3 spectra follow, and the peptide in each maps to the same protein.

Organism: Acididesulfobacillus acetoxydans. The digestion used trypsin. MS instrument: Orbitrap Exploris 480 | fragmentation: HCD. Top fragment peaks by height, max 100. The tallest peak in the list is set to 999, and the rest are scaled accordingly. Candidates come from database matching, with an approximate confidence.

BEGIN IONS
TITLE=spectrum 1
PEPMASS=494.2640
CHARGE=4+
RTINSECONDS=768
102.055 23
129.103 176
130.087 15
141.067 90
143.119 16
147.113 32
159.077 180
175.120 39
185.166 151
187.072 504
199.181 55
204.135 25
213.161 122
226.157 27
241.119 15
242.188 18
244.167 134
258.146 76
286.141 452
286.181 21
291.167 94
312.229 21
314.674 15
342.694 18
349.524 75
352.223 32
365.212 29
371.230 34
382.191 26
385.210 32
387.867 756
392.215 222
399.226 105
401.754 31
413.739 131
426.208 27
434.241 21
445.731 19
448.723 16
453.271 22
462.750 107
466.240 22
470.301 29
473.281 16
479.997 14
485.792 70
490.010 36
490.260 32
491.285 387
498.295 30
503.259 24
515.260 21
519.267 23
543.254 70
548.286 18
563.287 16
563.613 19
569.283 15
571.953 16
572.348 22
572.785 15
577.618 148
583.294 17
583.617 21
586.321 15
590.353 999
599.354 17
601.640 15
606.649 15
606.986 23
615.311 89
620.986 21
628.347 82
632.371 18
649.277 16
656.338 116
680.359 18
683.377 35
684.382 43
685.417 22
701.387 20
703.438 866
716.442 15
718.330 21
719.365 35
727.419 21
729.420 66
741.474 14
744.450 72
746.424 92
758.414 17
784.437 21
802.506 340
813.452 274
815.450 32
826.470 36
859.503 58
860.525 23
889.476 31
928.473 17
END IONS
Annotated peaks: y1+ = 175.120; y4+ = 548.286; y7++ = 445.731; y8+++ = 349.524; y9+++ = 387.867; y10+++ = 426.208; y14+++ = 583.294; y15+++ = 620.986; b7+ = 813.452; b8+ = 928.473; b13+++ = 519.267; y9-NH3++ = 572.785; a2+ = 199.181; p-NH3++++ = 490.010; imm. E = 102.055; p-NH3++++ isotope = 490.260
Sequence: LISRVEDDRGREEIMR 99%
Apparently also in the isolation window: GEVIVVTSGK (2+, m/z 494.79): y1+ = 147.113; b2+ = 187.072; y2+ = 204.135; b3+ = 286.141; y3+ = 291.167; y4+ = 392.215; b4+ = 399.226; y5+ = 491.285; b5+ = 498.295; y6+ = 590.353; y7+ = 703.438; y8+ = 802.506

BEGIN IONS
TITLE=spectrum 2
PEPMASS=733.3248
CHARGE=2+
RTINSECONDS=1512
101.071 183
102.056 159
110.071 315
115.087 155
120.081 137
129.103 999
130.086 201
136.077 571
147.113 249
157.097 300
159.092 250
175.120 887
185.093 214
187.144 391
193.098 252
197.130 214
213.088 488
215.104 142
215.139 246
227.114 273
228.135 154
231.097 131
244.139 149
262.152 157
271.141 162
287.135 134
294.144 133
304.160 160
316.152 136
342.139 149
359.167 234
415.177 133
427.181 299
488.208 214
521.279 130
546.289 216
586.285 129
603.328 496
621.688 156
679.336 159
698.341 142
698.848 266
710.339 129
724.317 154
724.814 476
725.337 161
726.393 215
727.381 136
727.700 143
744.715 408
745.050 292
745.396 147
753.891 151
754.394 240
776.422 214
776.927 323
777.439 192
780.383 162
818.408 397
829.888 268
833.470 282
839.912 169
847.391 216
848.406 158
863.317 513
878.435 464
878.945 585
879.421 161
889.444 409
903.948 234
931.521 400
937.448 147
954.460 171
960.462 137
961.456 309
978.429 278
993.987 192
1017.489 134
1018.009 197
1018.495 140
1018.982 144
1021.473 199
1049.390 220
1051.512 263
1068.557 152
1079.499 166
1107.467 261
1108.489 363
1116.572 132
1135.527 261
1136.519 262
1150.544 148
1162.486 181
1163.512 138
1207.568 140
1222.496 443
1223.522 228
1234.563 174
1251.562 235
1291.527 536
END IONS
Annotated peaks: y1+ = 175.120; y2+ = 304.160; y4+ = 603.328; y6+ = 847.391; y7+ = 978.429; y8+ = 1107.467; y9+ = 1222.496; b2+ = 244.139; b3+ = 359.167; b4+ = 488.208; b7+ = 863.317; b8+ = 1049.390; b9+ = 1162.486; b10+ = 1291.527; y2-NH3+ = 287.135; b2-NH3+ = 227.114; b3-NH3+ = 342.139; p-H2O++ = 724.317; p-NH3++ = 724.814; imm. E = 102.056; imm. W = 159.092
Sequence: SRDEMDEWLER 99%

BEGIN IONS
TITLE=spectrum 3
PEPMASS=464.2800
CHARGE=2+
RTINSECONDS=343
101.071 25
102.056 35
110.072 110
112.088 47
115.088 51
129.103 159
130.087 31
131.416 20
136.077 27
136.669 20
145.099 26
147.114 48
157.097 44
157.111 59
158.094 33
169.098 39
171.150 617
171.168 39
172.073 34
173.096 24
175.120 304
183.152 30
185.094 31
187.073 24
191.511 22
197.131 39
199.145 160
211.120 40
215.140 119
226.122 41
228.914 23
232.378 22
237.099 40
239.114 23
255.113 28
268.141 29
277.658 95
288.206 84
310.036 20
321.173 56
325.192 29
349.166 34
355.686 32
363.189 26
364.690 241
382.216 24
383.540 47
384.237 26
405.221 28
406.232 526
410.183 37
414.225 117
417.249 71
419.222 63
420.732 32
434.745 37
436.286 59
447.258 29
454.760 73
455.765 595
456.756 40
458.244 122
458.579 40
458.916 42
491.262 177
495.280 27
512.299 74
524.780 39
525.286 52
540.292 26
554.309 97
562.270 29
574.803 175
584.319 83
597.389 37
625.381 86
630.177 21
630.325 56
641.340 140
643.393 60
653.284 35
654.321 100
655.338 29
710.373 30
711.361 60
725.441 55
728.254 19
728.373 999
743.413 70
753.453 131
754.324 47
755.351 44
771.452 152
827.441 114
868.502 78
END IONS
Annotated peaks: y1+ = 175.120; y5+ = 643.393; y6+ = 771.452; b3+ = 384.237; b4+ = 512.299; b5+ = 625.381; y1-H2O+ = 157.111; y1-NH3+ = 158.094; b2-NH3+ = 268.141; a5+ = 597.389; p-NH3++ = 455.765; imm. Q = 101.071; imm. R-NH3 = 112.088
Sequence: RQVQLQR 98%

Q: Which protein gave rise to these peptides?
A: ArgK protein (DEACI_1921, A0A8S0XWU0).

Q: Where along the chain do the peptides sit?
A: SRDEMDEWLER (2-12), LISRVEDDRGREEIMR (24-39), RQVQLQR (261-267).

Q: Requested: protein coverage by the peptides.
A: That is 34 of 320 residues, so 11%.